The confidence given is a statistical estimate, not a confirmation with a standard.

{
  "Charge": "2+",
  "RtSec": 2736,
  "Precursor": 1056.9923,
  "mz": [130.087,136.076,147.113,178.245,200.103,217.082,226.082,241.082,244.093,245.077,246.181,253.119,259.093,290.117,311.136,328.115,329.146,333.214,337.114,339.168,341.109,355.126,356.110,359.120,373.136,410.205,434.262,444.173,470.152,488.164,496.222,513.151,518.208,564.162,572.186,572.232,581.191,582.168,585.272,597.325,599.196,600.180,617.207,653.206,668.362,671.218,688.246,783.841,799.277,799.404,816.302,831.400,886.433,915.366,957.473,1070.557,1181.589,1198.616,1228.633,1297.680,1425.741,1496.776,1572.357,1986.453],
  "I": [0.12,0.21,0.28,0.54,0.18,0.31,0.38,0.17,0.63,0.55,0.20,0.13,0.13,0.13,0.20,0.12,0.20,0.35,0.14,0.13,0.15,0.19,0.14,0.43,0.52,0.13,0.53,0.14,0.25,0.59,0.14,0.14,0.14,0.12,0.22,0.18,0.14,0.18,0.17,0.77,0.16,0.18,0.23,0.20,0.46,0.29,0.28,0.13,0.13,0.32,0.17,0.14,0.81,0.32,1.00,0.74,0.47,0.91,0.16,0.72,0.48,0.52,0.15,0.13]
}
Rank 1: DENEEAQVQLASMAYTSVK (prob. 0.99)
Chemical formula: C88H141N23O35S | Monoisotopic mass: 2111.9681 Da | Precursor error: +0.9 ppm | Explained intensity: 81% | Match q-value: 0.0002 | Neutral mass: 2111.970 Da | Peptide ends: one end was not made by the enzyme | Residues whose order the peaks leave open: D1-E2
Ions assigned: 147.113 = y1 | 246.181 = y2 | 333.214 = y3 | 434.262 = y4 | 597.325 = y5 | 668.362 = y6 | 799.404 = y7 | 886.433 = y8 | 957.473 = y9 | 1070.557 = y10 | 1198.616 = y11 | 1297.680 = y12 | 1425.741 = y13 | 1496.776 = y14 | 245.077 = b2 | 359.120 = b3 | 488.164 = b4 | 617.207 = b5 | 688.246 = b6 | 816.302 = b7 | 915.366 = b8 | 130.087 = y1-17 | 1181.589 = y11-17 | 341.109 = b3-18 | 470.152 = b4-18 | 599.196 = b5-18 | 600.180 = b5-17 | 671.218 = b6-17 | 799.277 = b7-17 | 217.082 = a2 | 200.103 = internal AQ | 226.082 = internal EN-18 | 241.082 = internal EE-18 | 244.093 = internal EN | 259.093 = internal EE | 290.117 = internal ASM | 311.136 = internal EAQ-18 | 329.146 = internal EAQ | 355.126 = internal ENE-18 | 373.136 = internal ENE | 444.173 = internal NEEA | 136.076 = immonium Y

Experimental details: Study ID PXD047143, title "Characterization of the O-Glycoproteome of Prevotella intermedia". The sample analysed here came from Prevotella intermedia ATCC 25611 = DSM 20706. Sample details: strain: ATCC 25611. Digest: trypsin. Source instrument: Orbitrap Fusion Lumos.